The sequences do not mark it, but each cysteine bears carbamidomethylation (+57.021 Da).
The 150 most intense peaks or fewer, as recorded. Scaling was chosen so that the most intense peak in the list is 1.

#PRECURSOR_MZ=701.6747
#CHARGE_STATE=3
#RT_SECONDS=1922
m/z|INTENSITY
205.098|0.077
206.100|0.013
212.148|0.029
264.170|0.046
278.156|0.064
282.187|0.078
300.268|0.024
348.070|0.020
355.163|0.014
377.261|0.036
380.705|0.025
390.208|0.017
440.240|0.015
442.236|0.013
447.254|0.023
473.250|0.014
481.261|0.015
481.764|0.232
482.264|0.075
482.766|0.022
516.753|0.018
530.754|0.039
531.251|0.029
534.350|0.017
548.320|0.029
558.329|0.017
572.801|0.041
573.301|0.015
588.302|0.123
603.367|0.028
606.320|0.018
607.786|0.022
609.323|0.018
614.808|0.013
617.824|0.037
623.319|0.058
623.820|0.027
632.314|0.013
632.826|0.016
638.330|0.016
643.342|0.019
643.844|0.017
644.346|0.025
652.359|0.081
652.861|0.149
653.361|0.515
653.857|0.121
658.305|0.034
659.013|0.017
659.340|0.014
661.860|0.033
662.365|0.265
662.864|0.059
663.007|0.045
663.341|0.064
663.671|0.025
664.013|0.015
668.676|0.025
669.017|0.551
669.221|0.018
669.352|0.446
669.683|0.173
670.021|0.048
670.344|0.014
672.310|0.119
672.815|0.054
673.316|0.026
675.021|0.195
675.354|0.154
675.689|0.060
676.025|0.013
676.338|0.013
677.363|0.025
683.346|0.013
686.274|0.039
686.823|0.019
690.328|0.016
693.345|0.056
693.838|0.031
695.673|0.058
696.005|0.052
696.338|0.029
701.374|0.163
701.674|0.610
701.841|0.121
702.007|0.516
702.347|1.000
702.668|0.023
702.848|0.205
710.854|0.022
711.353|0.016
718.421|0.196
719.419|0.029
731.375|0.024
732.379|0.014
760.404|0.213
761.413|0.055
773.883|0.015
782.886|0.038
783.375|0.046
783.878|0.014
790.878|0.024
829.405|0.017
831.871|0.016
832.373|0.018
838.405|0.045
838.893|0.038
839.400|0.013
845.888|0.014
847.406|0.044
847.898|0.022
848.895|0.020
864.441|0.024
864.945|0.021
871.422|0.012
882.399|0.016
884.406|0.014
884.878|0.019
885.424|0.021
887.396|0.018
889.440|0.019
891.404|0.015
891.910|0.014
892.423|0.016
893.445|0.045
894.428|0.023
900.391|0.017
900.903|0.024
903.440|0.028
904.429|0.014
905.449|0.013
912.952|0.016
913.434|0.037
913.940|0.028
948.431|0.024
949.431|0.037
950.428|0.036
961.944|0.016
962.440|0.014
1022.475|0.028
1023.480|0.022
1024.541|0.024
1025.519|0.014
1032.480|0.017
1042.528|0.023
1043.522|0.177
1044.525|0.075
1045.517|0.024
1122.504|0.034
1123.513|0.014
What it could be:
  R[+6.0201]DGPGLER[+6.0201]S[+79.9663]PGEPGGAAPER[+6.0201] - fairly confident, 90%
Modifications: a heavy SILAC label on R1, a heavy SILAC label on R8, phosphorylation on S9 and a heavy SILAC label on R20; Elemental formula: C64[13C]18H134N29O33P; Precursor mass error: -0.8 ppm; Intensity explained: 53%; Bonds covered: 9 of 19; Protein match: NAD-dependent protein deacetylase sirtuin-1 (SIRT1, Q96EB6); Residues whose order the peaks leave open: R1-D2, G3-E7, P10-G11, G15-E19
Fragment matches: {"702.347": "precursor+++ iso2", "701.674": "precursor+++", "669.017": "precursor-H3PO4+++", "702.007": "precursor+++ iso1", "669.352": "precursor-H3PO4+++ iso1", "481.764": "b(9)-H3PO4++", "760.404": "y(8)+", "1043.522": "y(11)+", "669.683": "precursor-H3PO4+++ iso2", "672.310": "b(12)++", "482.264": "b(9)-H3PO4++ iso1", "1044.525": "y(11)+ iso1", "278.156": "b(2)+", "663.341": "y(7)+", "695.673": "precursor-H2O+++", "623.319": "b(12)-H3PO4++", "761.413": "y(8)+ iso1", "672.815": "b(12)++ iso1", "696.005": "precursor-H2O+++ iso1", "670.021": "precursor-H3PO4+++ iso3", "530.754": "b(9)++", "913.434": "y(18)++", "696.338": "precursor-H2O+++ iso2", "531.251": "b(9)++ iso1", "913.940": "y(18)++ iso1", "623.820": "b(12)-H3PO4++ iso1", "673.316": "b(12)++ iso2", "380.705": "y(8)++", "731.375": "b(7)+", "864.441": "y(18)-H3PO4++", "447.254": "b(8)++", "607.786": "b(11)++", "482.766": "b(9)-H3PO4++ iso2", "864.945": "y(18)-H3PO4++ iso1", "686.823": "y(13)++", "889.440": "y(9)+", "606.320": "y(6)+", "390.208": "y(3)-NH3+", "912.952": "b(19)-H3PO4++", "961.944": "b(19)++", "732.379": "b(7)+ iso1", "904.429": "y(18)-H2O++", "1025.519": "y(11)-H2O+", "962.440": "b(19)++ iso1", "871.422": "y(9)-H2O+"}

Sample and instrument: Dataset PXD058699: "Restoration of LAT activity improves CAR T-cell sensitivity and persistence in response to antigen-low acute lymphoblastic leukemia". Taxonomy: Homo sapiens. Conditions of this sample: strain: Jurkat (CD22BBz CAR clone) co-incubated with NALM6; material: cells; time: 15 min co-incubation; extract: phosphopeptides (TiO2 and Fe-NTA enrichment); fraction: high pH fraction 5. Enzyme: trypsin. Instrument: Q Exactive HF-X (fragmentation by HCD).